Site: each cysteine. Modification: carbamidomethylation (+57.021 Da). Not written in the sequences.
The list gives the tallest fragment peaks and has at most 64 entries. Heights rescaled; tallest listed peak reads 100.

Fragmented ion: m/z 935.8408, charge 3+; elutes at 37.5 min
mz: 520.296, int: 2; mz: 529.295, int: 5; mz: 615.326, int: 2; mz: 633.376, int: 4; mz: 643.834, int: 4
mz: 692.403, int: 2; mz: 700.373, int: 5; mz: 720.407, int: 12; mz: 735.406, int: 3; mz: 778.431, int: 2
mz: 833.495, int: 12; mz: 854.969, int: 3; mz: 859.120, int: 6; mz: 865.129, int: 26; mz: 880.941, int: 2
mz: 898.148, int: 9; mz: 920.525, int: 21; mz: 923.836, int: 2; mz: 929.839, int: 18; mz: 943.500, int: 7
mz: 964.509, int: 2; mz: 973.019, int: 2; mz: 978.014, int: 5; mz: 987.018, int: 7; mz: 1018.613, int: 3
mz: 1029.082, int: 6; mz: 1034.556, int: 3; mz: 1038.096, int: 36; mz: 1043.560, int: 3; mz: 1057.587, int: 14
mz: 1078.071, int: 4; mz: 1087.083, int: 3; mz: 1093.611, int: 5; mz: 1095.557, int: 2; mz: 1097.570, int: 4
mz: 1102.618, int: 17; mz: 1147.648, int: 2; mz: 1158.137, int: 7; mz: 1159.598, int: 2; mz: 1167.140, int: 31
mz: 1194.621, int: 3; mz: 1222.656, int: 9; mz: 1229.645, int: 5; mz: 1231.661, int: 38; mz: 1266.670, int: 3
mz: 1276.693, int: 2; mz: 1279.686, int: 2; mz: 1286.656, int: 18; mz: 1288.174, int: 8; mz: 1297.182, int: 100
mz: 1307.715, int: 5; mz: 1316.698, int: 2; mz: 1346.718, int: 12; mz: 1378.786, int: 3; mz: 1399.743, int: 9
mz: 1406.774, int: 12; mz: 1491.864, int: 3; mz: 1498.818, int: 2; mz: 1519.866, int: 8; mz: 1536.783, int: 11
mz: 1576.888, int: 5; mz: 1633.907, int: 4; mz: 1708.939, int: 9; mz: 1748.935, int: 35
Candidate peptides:
* LVMEEEPLRPLVIGGDHSISYPVVR | more likely than not
* LVMEEEPLRPLVLGGDHSISYPVVR | less likely
Mass alone cannot separate the I and L versions.
Measured neutral mass: 2804.501 Da
Marked peaks (top candidate):
y9-18^2	520.296
y9^2	529.295
y11^2	615.326
y5	633.376
y12^2	643.834
y13^2	700.373
y6	720.407
y7	833.495
y16^2	854.969
y23^3	865.129
y24^3	898.148
y8	920.525
parent-18^3	929.839
b17^2	943.500
b18-18^2	978.014
b18^2	987.018
y19-18^2	1029.082
b19-18^2	1034.556
y19^2	1038.096
b19^2	1043.560
y9	1057.587
b20-18^2	1078.071
b20^2	1087.083
y20-18^2	1093.611
b9	1097.570
y20^2	1102.618
y21-18^2	1158.137
b21-18^2	1159.598
y21^2	1167.140
b10	1194.621
y22-18^2	1222.656
y11	1229.645
y22^2	1231.661
b23^2	1266.670
y12	1286.656
y23-18^2	1288.174
y23^2	1297.182
b11	1307.715
y24^2	1346.718
a12	1378.786
y13	1399.743
b12	1406.774
a13	1491.864
y14	1498.818
b13	1519.866
b14	1576.888
b15	1633.907
y16	1708.939
b16	1748.935

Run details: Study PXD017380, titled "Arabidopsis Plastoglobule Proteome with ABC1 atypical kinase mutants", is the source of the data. Sample species: Arabidopsis thaliana. Experimental condition: strain: Col-0; time: 2.5 weeks growth; medium: soil, 16 hour photoperiod. Cleavage enzyme: trypsin. Acquired on Q Exactive.